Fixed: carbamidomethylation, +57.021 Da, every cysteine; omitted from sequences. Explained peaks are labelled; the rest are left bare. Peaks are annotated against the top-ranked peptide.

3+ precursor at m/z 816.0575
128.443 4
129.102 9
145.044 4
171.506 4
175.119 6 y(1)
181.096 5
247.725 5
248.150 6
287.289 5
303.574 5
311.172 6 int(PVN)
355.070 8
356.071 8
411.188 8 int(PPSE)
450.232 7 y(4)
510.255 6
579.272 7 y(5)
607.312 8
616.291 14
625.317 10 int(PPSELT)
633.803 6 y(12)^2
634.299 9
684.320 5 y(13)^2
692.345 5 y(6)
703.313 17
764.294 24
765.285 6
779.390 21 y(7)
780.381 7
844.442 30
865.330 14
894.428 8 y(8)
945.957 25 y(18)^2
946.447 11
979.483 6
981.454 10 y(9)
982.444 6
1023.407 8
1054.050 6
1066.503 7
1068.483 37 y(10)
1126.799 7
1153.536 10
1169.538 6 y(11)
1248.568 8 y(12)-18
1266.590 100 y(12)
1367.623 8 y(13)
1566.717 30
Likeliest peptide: ASSPVNPPSELTPTSSDSIETSSR
Estimated confidence: 99%
PTMs: none | Formula: C100H164N28O43 | Calculated monoisotopic mass: 2445.1507 Da | Mass error: -0.0 ppm | Bond coverage: 12 of 23 | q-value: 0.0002 | Neutral mass: 2445.151 Da

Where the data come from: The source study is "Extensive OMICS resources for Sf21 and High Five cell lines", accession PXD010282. The study covers Spodoptera frugiperda and Trichoplusia ni. Conditions of this sample: strain: High Five; material: cells; extract: tryptic peptides, high pH reversed-phase prefractionated; method: MaxQuant Andromeda peak list, HCD FTMS. The peptides come from proteins digested with trypsin. Fragment peaks have been charge-reduced to 1+ wherever their charge could be determined.